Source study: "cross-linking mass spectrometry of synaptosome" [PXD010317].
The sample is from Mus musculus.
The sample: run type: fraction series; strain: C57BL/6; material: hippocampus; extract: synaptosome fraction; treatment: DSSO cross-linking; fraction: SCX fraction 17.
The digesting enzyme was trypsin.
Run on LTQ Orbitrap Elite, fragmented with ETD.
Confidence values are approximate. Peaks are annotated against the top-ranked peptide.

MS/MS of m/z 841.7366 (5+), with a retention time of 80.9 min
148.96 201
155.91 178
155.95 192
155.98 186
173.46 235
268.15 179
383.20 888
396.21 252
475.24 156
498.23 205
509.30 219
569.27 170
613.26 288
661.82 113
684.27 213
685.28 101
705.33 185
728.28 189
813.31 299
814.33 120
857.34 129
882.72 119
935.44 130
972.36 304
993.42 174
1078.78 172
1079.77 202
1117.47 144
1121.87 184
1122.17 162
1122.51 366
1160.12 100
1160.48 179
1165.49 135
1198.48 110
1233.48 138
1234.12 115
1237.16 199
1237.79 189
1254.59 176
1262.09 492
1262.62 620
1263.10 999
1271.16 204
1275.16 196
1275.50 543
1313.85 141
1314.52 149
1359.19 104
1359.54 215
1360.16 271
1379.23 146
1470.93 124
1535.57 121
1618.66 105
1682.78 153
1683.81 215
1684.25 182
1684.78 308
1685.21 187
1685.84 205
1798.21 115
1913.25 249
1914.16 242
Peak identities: 268.15 (z2 +HK); 396.21 (z3 +Q); 509.30 (z4 +L); 475.24 (z8++); 569.27 (z10++ +ST); 661.82 (z12++ +QG); 705.33 (z13++ +S); 1078.78 (z30+++); 1160.12 (z32+++ +ED); 1198.48 (z33+++ +D); 1275.16 (z35+++ +DD); 383.20 (c3 +DLH); 498.23 (c4 +D); 613.26 (c5 +D); 728.28 (c6 +D); 857.34 (c7 +E); 972.36 (c8 +D); 1359.19 (c37+++); 1275.50 (z35+++ iso1)
Call: DLHDDDEDEEMAETADGDSMNVEESSQGSTTSDHLQHK
Reliability: probable
Modified residues: none | Chemical formula: C164H250N48O78S2 | Matched intensity: 32% | Cleavages seen: 14 of 37 | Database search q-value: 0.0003 | Order not fixed by the main ion series: D1-H3, E9-S25, Q27-G28, S29-T30, T31-H34